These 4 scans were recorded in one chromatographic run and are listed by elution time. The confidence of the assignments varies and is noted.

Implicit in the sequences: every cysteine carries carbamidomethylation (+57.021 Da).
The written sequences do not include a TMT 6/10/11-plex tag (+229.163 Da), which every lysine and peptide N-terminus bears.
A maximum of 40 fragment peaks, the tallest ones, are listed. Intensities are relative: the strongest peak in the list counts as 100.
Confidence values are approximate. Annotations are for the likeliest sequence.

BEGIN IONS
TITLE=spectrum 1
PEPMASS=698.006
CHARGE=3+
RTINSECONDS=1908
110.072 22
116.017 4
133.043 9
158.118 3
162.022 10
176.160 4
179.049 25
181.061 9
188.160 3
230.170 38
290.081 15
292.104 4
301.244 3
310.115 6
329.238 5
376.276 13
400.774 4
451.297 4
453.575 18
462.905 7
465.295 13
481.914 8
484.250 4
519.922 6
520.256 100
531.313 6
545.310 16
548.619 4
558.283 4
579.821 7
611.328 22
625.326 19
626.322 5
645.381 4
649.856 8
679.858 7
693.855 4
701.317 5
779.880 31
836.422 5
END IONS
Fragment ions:
ion	m/z
y1 +C	179.049
b1 +V	329.238
b3²⁺ +NK	400.774
b4²⁺ +E	465.295
b5²⁺ +C	545.310
b6²⁺ +C	625.326
b7²⁺ +H	693.855
b9²⁺ +GD	779.880
b10²⁺ +L	836.422
y2-H2O	290.081
a1	301.244
internal HGD	310.115
imm. H	110.072
imm. C(cam)	133.043
whole tag	230.170
Matches:
- VNKECCHGDLLEC, confident, 99%

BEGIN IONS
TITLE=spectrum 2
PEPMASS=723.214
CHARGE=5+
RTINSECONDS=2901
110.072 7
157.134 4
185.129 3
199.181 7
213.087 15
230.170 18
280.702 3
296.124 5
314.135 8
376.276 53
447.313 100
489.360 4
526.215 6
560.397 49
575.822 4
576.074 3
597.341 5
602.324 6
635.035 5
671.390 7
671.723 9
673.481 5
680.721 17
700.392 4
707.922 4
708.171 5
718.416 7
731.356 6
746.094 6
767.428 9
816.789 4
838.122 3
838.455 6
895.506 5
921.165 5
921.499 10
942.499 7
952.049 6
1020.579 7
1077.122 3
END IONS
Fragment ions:
ion	m/z
y1 +K	376.276
y2 +A	447.313
y3 +L	560.397
y3²⁺	280.702
y4 +I	673.481
b4	731.356
b6²⁺ +KD	602.324
b9²⁺ +KTQ	895.506
b9³⁺	597.341
b10²⁺ +I	952.049
b10³⁺	635.035
b11²⁺ +H	1020.579
b11³⁺	680.721
b12²⁺ +I	1077.122
b12³⁺	718.416
b13³⁺ +M(+15.99)	767.428
b15³⁺ +PD	838.122
b18³⁺ +TPD	942.499
internal LA-CO	157.134
internal LA	185.129
internal PD	213.087
internal PDT-H2O	296.124
internal PDT	314.135
internal PDTPD	526.215
imm. H	110.072
whole tag	230.170
b15³⁺ iso1	838.455
Matches:
- EAWDKDKTQIHIM(+15.99)PDTPDIILAK isolated at M+1, likely, 80%
- EAWDKDKTQIHIMPDTP(+15.99)DIILAK isolated at M+1, unlikely, 10%
- EAWDKDKTQIHIMP(+15.99)DTPDIILAK isolated at M+1, unlikely, 10%
The peaks do not settle the modification site.

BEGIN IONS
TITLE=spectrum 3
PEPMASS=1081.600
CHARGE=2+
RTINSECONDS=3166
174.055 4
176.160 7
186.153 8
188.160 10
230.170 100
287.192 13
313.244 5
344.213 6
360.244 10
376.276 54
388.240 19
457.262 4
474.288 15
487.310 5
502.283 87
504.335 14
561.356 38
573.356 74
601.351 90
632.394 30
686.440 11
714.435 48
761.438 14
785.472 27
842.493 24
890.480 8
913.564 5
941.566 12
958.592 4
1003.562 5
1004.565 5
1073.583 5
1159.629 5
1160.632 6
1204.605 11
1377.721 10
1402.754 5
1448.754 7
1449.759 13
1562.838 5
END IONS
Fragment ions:
ion	m/z
y1 +K	376.276
y2 +Q	504.335
y3 +G	561.356
y4 +A	632.394
y5 +E	761.438
y6 +E	890.480
y7 +L	1003.562
y10 +GVW(+31.99)	1377.721
y11 +A	1448.754
b1 +G	287.192
b2 +T	388.240
b3 +N	502.283
b4 +V	601.351
b5 +I	714.435
b6 +A	785.472
b7 +G	842.493
b8 +V	941.566
b9 +W(+31.99)	1159.629
y2-NH3	487.310
y8-NH3	1204.605
a2	360.244
a3	474.288
a4	573.356
a5	686.440
a8	913.564
whole tag	230.170
y7 iso1	1004.565
b9 iso1	1160.632
Matches:
- GTNVIAGVW(+31.99)LEEAGQK, probable, 90%

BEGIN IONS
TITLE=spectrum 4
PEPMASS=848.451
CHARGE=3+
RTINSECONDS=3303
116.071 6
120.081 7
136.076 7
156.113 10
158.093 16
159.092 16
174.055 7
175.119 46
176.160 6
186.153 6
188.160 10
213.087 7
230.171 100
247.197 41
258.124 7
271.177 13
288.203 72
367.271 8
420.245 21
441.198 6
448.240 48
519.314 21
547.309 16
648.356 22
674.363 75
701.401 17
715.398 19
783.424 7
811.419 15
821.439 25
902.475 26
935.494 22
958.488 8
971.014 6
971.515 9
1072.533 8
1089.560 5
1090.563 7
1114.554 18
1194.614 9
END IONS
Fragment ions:
ion	m/z
y1 +R	175.119
y2 +L	288.203
y5 +AWE	674.363
y7 +ID	902.475
y9 +PD	1114.554
b1 +W(+31.99)	448.240
b2 +V	547.309
b3 +T	648.356
b4 +Y	811.419
b5 +F	958.488
b6 +N	1072.533
b7²⁺ +K	715.398
b9²⁺ +PD	821.439
b11²⁺ +ID	935.494
b12²⁺ +A	971.014
y1-NH3	158.093
y2-NH3	271.177
a1	420.245
a2	519.314
a4	783.424
internal PD	213.087
internal AW	258.124
internal PDID	441.198
imm. F	120.081
imm. Y	136.076
imm. W	159.092
whole tag	230.171
b12²⁺ iso1	971.515
Matches:
- W(+31.99)VTYFNKPDIDAWELR, probable, 90%

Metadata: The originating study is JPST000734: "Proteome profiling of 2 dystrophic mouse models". The sample under study is from Mus musculus. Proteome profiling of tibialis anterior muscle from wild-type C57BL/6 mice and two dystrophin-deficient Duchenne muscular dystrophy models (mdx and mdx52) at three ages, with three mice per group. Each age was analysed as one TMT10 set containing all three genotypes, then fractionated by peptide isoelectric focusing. Proteins were digested with trypsin. Acquisition details: instrument Q Exactive, fragmentation HCD.